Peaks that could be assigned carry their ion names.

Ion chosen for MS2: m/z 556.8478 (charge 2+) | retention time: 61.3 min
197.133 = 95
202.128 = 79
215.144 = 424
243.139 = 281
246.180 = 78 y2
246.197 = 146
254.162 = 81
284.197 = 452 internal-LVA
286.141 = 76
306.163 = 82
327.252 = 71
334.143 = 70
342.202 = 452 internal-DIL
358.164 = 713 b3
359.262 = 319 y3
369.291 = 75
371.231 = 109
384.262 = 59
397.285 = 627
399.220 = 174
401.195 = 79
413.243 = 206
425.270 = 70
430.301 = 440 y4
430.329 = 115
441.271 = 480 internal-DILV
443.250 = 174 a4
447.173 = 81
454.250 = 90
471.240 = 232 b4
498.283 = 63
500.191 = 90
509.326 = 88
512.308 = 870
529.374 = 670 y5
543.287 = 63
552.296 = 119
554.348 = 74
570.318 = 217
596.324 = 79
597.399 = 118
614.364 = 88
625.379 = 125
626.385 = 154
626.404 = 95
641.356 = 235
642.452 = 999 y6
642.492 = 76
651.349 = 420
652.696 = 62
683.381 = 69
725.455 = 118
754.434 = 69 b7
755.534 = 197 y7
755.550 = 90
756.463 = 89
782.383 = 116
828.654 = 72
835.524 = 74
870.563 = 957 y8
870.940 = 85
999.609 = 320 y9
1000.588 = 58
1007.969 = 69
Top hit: LEDILVAIVK, 50%; LEDLLVAIVK, 50%
Measured neutral mass: 1111.681 Da

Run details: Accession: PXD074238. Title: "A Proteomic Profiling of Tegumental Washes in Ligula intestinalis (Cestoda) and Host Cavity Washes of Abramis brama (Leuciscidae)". The study characterises the host–parasite interface between Ligula intestinalis plerocercoids and their fish host, the common bream. Proteomes of tegumental washes from the parasite surface and of body cavity washes from infected and uninfected bream were compared, with each sample run in duplicate. Experimental condition: extract: PBS wash with protease inhibitors. The protease used was trypsin. Recorded on timsTOF Pro.